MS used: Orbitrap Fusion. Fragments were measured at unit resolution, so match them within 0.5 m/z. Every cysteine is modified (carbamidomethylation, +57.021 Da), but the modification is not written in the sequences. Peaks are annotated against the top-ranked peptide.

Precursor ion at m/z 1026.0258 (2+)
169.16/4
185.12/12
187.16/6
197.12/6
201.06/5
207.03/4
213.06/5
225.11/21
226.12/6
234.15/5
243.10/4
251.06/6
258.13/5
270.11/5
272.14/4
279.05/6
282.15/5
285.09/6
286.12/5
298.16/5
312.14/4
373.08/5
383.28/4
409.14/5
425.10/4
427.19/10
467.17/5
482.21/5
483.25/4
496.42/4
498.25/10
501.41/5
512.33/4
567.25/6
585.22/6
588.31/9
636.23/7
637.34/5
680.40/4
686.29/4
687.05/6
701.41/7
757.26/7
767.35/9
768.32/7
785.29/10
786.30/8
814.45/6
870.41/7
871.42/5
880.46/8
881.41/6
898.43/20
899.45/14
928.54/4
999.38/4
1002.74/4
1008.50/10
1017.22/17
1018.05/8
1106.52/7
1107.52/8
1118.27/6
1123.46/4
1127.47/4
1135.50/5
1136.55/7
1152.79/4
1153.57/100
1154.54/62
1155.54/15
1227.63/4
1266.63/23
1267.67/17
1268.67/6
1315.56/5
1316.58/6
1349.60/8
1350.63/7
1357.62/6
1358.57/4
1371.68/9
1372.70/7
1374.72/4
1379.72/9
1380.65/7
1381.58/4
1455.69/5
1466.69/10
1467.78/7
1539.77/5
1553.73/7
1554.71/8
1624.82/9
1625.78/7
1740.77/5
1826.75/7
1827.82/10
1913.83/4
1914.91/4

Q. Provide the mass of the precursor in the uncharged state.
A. Taking the proton mass 1.00728 off the m/z and then multiplying by 2 gives 2050.037 Da.

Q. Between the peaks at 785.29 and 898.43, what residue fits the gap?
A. Observed difference: 113.14. Matching residue: leucine or isoleucine (L/I). Residue mass: 113.08.

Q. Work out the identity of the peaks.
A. 185.12 [y1+ +R[+10.0083]], 272.14 [y2+ +S], 373.08 [y3+ +T], 588.31 [y5+ +SQ], 701.41 [y6+ +L], 814.45 [y7+ +I], 928.54 [y8+ +N], 1153.57 [y10+ +PQ], 1266.63 [y11+ +L], 1379.72 [y12+ +L], 1466.69 [y13+ +S], 1553.73 [y14+ +S], 1624.82 [y15+ +A], 225.11 [b2+ +HS], 312.14 [b3+ +S], 427.19 [b4+ +D], 498.25 [b5+ +A], 585.22 [b6+ +S], 785.29 [b8+ +SL], 898.43 [b9+ +L], 1123.46 [b11+ +PQ], 1350.63 [b13+ +NI], 1135.50 [y10-H2O+], 1136.55 [y10-NH3+], 207.03 [b2-H2O+], 409.14 [b4-H2O+], 567.25 [b6-H2O+], 767.35 [b8-H2O+], 880.46 [b9-H2O+], 1106.52 [b11-NH3+], 197.12 [a2+], 757.26 [a8+], 1017.22 [prec-H2O++], 899.45 [b9+ M+1], 1154.54 [y10+ M+1], 1267.67 [y11+ M+1], 1380.65 [y12+ M+1], 1467.78 [y13+ M+1], 1554.71 [y14+ M+1], 1625.78 [y15+ M+1]

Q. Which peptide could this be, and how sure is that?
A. HSSDASSLLPQNILSQTSR[+10.0083], very high, 99%

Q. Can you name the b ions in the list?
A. b2, b3, b4, b5, b6, b8, b9, b11 and b13.

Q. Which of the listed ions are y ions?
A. y1, y2, y3, y5, y6, y7, y8, y10, y11, y12, y13, y14 and y15.

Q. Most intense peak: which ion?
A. It is y10+ at m/z 1153.57: the last 10 residues (PQNILSQTSR), charge 1+.